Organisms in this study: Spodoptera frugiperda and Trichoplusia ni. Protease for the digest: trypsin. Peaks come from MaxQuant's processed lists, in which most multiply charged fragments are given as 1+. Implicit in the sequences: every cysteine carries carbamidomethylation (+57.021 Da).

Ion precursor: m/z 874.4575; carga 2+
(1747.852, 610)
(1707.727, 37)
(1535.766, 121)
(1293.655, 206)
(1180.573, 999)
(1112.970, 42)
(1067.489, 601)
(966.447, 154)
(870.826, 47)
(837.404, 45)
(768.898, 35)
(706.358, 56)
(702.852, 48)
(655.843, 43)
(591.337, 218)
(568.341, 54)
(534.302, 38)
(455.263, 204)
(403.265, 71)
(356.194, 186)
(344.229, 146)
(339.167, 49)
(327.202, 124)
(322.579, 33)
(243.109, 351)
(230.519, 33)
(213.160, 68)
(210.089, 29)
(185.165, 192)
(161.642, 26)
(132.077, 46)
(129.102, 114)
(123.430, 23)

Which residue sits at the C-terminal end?
K, lysine.

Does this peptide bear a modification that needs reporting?
Nope.

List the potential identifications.
VINQILTEMDGMGAKK
Conf.: 99%

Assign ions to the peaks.
129.10: y1-H2O, 185.17: a2, 213.16: b2, 243.11: internal NQ, 327.20: b3, 356.19: internal INQ, 403.27: y4, 455.26: b4, 534.30: y5, 568.34: b5, 591.34: y6, 702.85: y13-NH3(2+), 706.36: y7, 837.40: y8, 966.45: y9, 1067.49: y10, 1180.57: y11, 1293.66: y12, 1535.77: y14

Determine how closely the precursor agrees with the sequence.
Error in ppm: -0.2 (calculated m/z 874.4577).

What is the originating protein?
vesicle-fusing ATPase (LOC118265900, A0A2H1V392, Spodoptera frugiperda), residues 599 to 614; number of other genes with the same peptide: 1.

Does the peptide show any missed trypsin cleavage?
The chain stayed uncut after K15, which makes 1.

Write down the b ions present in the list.
b2, b3, b4 and b5.